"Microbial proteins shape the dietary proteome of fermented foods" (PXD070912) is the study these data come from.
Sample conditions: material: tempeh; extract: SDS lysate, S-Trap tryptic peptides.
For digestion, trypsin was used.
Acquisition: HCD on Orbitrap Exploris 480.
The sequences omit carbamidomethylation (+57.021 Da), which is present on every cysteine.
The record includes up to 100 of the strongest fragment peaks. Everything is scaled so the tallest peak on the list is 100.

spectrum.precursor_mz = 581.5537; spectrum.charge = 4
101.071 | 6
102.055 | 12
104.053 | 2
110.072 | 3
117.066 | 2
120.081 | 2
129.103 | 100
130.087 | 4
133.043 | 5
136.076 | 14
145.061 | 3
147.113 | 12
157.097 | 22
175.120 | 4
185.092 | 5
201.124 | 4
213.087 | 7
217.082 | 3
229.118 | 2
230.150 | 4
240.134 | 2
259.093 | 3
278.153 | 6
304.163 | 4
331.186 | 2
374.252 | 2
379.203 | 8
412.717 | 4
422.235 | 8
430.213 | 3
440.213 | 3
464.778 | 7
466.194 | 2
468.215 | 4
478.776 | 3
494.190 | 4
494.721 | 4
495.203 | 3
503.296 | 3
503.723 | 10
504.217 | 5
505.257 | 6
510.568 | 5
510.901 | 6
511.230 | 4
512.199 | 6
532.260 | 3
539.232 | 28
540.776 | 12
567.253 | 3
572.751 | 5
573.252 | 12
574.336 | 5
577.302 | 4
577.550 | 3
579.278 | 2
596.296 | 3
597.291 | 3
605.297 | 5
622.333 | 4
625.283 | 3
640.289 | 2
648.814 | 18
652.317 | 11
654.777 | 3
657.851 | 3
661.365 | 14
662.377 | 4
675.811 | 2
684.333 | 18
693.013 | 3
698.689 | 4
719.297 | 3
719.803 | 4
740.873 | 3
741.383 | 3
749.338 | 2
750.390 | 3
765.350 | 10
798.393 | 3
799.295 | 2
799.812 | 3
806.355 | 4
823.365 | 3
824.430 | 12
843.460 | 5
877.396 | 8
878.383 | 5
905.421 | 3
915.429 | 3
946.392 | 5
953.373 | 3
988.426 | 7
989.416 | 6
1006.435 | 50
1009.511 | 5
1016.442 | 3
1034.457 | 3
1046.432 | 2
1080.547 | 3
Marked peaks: 175.120 is y1 +R | 374.252 is y3 +KA | 503.296 is y4 +E | 574.336 is y5 +A | 661.365 is y6 +S | 331.186 is y6++ | 824.430 is y7 +Y | 412.717 is y7++ | 1009.511 is y9 +GQ | 505.257 is y9++ | 1080.547 is y10 +A | 540.776 is y10++ | 605.297 is y11++ +E | 648.814 is y12++ +S | 684.333 is y13++ +A | 740.873 is y14++ +I | 798.393 is y15++ +D | 698.689 is y19+++ | 741.383 is y20+++ +K | 230.150 is b2 +TK | 843.460 is b7 | 422.235 is b7++ | 478.776 is b8++ +I | 622.333 is b11++ +ASE | 657.851 is b12++ +A | 750.390 is b14++ +GQ | 532.260 is y10-NH3++ | 596.296 is y11-H2O++ | 577.302 is prec-NH3++++ | 101.071 is immonium Q | 102.055 is immonium E | 136.076 is immonium Y | 577.550 is prec-NH3++++ iso1
Proposed peptide: TKEKLQDIASEAGQYSAEKAR (prob. 99%)
Calculated monoisotopic mass: 2322.1816 Da | Precursor error: +1.8 ppm | Order not shown by the fragments: E3-Q6, G13-Q14, K19-A20